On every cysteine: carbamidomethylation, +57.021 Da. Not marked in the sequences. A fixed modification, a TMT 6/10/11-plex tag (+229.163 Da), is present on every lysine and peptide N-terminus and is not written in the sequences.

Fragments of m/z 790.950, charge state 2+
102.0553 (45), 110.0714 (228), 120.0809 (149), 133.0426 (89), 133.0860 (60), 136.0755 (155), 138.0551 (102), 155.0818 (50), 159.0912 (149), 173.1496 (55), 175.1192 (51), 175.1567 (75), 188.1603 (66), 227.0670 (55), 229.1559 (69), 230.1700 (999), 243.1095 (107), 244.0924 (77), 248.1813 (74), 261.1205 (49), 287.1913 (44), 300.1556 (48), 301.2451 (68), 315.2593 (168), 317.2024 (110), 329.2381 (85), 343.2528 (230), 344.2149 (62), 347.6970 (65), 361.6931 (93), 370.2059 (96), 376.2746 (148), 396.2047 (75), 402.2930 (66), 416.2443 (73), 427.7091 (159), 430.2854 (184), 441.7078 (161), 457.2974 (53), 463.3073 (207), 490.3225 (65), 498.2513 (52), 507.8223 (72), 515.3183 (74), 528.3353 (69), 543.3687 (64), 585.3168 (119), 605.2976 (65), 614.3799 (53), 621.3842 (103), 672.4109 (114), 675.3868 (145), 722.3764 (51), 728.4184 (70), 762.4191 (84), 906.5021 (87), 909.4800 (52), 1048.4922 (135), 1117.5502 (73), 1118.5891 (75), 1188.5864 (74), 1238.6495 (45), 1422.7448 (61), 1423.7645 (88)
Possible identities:
1. LSLEFSPDSK (99%)
Bonds covered: 8 of 9
Observed mass: 1579.885 Da
Interpreted peaks: 376.2746 y1, 463.3073 y2, 675.3868 y4, 762.4191 y5, 909.4800 y6, 1238.6495 y9, 343.2528 b1, 430.2854 b2, 543.3687 b3, 672.4109 b4, 906.5021 b6, 1118.5891 b8, 315.2593 a1, 402.2930 a2, 102.0553 immonium E, 120.0809 immonium F, 230.1700 cleaved tag

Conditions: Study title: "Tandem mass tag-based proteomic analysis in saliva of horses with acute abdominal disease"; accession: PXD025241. Sampled organism(s): Equus caballus. Experimental condition: material: saliva; mixed conditions: acute abdominal disease and healthy horses with pooled internal standard. Proteins were digested with trypsin. These spectra were measured on Q Exactive Plus.